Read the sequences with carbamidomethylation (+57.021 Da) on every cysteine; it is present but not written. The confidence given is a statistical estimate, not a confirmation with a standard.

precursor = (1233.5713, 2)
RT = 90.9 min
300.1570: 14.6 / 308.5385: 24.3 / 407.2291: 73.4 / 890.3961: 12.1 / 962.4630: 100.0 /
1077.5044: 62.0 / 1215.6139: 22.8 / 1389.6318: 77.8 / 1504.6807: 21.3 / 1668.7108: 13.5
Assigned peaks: 407.23 y3, 962.46 y9, 300.16 b3, 1077.50 b9, 1389.63 b12, 1504.68 b13
Proposed peptide: VAEELQ[+0.9840]KYDPQSDPNATGDPYK (40%)

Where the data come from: Enzymatic digestion was performed using trypsin. MS/MS acquired on Q Exactive.